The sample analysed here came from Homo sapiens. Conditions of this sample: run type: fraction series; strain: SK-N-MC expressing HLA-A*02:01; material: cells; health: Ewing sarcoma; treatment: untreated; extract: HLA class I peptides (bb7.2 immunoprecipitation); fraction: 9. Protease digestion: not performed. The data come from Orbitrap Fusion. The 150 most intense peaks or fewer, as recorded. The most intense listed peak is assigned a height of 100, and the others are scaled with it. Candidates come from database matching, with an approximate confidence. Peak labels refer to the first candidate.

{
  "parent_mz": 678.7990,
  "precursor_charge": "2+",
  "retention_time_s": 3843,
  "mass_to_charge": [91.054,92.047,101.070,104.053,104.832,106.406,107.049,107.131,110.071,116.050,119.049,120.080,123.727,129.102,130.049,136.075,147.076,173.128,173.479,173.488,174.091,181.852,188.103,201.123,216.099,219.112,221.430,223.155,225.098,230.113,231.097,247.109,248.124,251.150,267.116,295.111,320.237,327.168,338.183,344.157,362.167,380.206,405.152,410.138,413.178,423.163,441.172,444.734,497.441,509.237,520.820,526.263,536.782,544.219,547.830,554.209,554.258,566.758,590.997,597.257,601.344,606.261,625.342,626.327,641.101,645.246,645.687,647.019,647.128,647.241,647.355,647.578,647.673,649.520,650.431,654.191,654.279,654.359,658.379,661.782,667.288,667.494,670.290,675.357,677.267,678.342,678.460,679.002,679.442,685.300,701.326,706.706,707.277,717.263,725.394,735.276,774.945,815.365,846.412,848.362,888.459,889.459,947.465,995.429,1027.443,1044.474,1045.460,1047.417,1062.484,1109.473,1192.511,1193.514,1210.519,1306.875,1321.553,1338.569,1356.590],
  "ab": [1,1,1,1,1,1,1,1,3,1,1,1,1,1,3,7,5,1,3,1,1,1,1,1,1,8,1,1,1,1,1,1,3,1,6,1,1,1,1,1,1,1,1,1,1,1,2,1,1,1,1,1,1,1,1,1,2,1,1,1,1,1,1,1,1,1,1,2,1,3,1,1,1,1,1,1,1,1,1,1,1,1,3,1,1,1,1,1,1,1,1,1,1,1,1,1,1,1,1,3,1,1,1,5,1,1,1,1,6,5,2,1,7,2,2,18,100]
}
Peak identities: 147.076 y1 | 248.124 y2 | 362.167 y3 | 509.237 y4 | 846.412 y7 | 947.465 y8 | 1062.484 y9 | 295.111 b2 | 410.138 b3 | 735.276 b6 | 848.362 b7 | 995.429 b8 | 1109.473 b9 | 1210.519 b10 | 130.049 y1-NH3 | 230.113 y2-H2O | 231.097 y2-NH3 | 344.157 y3-H2O | 1044.474 y9-H2O | 1045.460 y9-NH3 | 717.263 b6-H2O | 1192.511 b10-H2O | 267.116 a2 | 707.277 a6 | 670.290 parent-NH3++ | 1356.590 parent | 338.183 int. SHL | 441.172 int. DTSH | 101.070 immonium Q | 104.053 immonium M | 110.071 immonium H | 120.080 immonium F | 136.075 immonium Y | 1193.514 b10-H2O isotope
Proposed peptides:
#1 YMDTSHLFNTQ - 99%
Calculated monoisotopic mass: 1355.5816 Da; Precursor mass error: +1.4 ppm; Bond coverage: 8 of 10; Protein: Protein PRRC2C (PRRC2C, Q9Y520); Taxon: Homo sapiens; Order not shown by the fragments: Y1-M2, S5-H6